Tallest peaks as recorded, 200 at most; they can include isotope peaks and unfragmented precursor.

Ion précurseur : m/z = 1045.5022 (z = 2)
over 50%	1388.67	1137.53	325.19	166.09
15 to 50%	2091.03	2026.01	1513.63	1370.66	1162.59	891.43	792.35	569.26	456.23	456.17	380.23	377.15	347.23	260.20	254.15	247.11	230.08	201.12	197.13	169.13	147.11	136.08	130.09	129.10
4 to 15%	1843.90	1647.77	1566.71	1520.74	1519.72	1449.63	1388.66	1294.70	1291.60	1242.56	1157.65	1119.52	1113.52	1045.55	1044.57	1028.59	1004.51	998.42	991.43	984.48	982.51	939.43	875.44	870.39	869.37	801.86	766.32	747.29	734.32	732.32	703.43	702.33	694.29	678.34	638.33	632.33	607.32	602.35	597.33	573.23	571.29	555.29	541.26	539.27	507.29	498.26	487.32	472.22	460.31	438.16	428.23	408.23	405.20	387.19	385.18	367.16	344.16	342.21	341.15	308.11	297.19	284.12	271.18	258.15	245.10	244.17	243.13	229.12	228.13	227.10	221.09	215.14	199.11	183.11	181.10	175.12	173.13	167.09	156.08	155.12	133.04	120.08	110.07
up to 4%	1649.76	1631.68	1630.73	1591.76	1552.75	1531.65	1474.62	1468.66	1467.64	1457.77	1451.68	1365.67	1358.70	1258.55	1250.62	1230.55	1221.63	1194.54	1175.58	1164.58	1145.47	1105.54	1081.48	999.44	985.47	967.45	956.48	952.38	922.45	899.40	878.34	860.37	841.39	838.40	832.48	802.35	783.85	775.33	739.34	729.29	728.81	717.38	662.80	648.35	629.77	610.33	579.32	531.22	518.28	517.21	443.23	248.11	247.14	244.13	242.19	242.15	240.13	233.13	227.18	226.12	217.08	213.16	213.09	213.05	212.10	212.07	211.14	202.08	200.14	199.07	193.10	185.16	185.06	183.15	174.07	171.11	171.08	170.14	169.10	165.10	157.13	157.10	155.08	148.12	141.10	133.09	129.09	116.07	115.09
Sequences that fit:
- VM(ox)PVGAMPEGTIVC(cam)NLEEK (firm)
Formula: C88H148N22O30S3
Calculated mass: 2088.9894 Da
Share of listed intensity explained: 35%
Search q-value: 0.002
Protein: Large ribosomal subunit protein uL2 (RpL8, Q95V39)
Taxon: Spodoptera frugiperda
Precursor neutral mass: 2088.990 Da
Specificity: one end was not made by the enzyme
Residues whose order the peaks leave open: V1-M2, G5-A6, P8-E9
Labelled peaks: 129.10 y1-H2O, 130.09 y1-NH3, 133.04 imm C(cam), 147.11 y1, 148.12 y1+i, 183.11 b2-CH4SO, 228.13 internal VGA, 247.11 b2, 248.11 b2+i, 254.15 internal PVG, 258.15 y2-H2O, 284.12 internal PEG, 325.19 internal PVGA, 344.16 b3, 387.19 y3-H2O, 405.20 y3, 443.23 b4, 456.23 internal PVGAM, 498.26 internal PEGTI, 507.29 b6-CH4SO, 517.21 internal C(cam)NLE, 518.28 y4, 571.29 b6, 632.33 y5, 638.33 b7-CH4SO, 702.33 b7, 775.33 y6-NH3, 792.35 y6, 891.43 y7, 922.45 y17^2, 1004.51 y8, 1105.54 y9, 1162.59 y10, 1370.66 y12-H2O, 1388.67 y12, 1519.72 y13, 1647.77 y15, 1843.90 y17

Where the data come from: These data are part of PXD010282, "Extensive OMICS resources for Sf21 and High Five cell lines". The study's record names Spodoptera frugiperda and Trichoplusia ni. Experimental condition: strain: Sf21; material: cells; extract: tryptic peptides, high pH reversed-phase prefractionated; method: MaxQuant Andromeda peak list, HCD FTMS. The digest was prepared with trypsin. Processing: isotope clusters collapsed and converted to charge 1; other peaks left as measured.